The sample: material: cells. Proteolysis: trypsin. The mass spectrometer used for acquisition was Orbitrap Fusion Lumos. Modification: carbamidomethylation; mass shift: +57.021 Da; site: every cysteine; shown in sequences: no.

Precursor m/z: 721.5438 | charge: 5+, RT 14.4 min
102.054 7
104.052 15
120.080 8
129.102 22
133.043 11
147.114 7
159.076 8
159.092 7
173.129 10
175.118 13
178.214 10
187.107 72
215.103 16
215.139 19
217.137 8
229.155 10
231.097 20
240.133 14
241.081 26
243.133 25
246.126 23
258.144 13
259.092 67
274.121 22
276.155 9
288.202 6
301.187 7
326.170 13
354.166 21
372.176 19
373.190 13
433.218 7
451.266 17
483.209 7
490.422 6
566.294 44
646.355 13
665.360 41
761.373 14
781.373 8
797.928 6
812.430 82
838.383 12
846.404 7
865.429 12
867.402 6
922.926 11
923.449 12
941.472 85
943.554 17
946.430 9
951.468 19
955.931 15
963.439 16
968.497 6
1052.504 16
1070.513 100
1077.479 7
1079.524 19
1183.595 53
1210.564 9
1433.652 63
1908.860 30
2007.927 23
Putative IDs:
#1 DVMQNHLLQMLCLVAM(+15.99)EKPASTNSDDVRDEK: 0.98
Mods: oxidation on M16
Chemical formula: C148H247N43O53S4
Precursor mass error: -0.3 ppm
Backbone bonds with an ion: 15 of 30
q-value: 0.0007
Precursor neutral mass: 3602.683 Da
Order not shown by the fragments: D1-V2, M3-L7, L11-L13, A15-E17, P19-T22, S24-D25, V27-D29
Ion assignments:
y1	147.11
y2	276.16
y5	646.36
y6	761.37
y8	963.44
y9	1077.48
y13	1433.65
y14 2+	781.37
y17	1908.86
y18	2007.93
b2	215.10
b7	838.38
b8	951.47
b9	1079.52
b10	1210.56
y1-H2O	129.10
y2-H2O	258.14
y19-NH3 2+	1052.50
a2	187.11
int(LQM)	373.19
immonium E	102.05
immonium M	104.05
immonium C(cam)	133.04